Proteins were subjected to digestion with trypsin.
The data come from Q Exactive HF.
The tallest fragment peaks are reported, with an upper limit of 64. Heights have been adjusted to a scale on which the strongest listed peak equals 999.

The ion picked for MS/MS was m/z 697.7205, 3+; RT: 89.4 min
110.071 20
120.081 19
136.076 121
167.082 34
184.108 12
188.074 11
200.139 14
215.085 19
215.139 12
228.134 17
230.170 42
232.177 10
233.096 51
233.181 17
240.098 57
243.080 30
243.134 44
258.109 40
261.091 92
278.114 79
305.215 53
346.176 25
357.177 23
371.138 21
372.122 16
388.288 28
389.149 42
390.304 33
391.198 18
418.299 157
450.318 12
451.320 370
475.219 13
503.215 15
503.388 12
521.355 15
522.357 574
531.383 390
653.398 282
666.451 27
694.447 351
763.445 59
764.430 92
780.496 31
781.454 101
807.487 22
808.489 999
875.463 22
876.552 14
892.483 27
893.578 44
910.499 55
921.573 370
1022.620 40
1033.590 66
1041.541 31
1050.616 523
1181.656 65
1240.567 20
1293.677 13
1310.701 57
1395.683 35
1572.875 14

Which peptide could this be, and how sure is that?
(tmtpro)-LLYNLEMEQMAK(tmtpro)
Probability correct: 99%
Other possibilities: n/a

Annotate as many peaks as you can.
| m/z | ion |
|---|---|
| 451.320 | y1 +K(tmtpro) |
| 522.357 | y2 +A |
| 653.398 | y3 +M |
| 781.454 | y4 +Q |
| 910.499 | y5 +E |
| 1041.541 | y6 +M |
| 418.299 | b1 +(tmtpro)-L |
| 531.383 | b2 +L |
| 694.447 | b3 +Y |
| 808.489 | b4 +N |
| 921.573 | b5 +L |
| 1050.616 | b6 +E |
| 1181.656 | b7 +M |
| 1310.701 | b8 +E |
| 763.445 | y4-H2O |
| 764.430 | y4-NH3 |
| 892.483 | y5-H2O |
| 1033.590 | b6-NH3 |
| 1293.677 | b8-NH3 |
| 390.304 | a1 |
| 503.388 | a2 |
| 666.451 | a3 |
| 780.496 | a4 |
| 893.578 | a5 |
| 1022.620 | a6 |
| 200.139 | int(NL-CO) |
| 215.139 | int(LE-CO) |
| 228.134 | int(NL) |
| 233.096 | int(EM-CO) |
| 240.098 | int(EQ-H2O) |
| 243.080 | int(EM-H2O) |
| 243.134 | int(LE) |
| 258.109 | int(EQ) |
| 261.091 | int(EM) |
| 278.114 | int(YN) |
| 357.177 | int(NLE) |
| 371.138 | int(MEQ-H2O) |
| 389.149 | int(MEQ) |
| 391.198 | int(LYN) |
| 503.215 | int(LEME) |
| 136.076 | immonium Y |
| 305.215 | whole tag |

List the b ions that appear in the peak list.
b1, b2, b3, b4, b5, b6, b7 and b8.

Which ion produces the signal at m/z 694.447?
You are looking at b3 at m/z 694.447, which corresponds to the first 3 residues (LLY), charge 1+.

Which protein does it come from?
Brefeldin A-inhibited guanine nucleotide-exchange protein 1 (Arfgef1, D4A631), residues 906 to 917 (other genes whose proteins hold it: 1).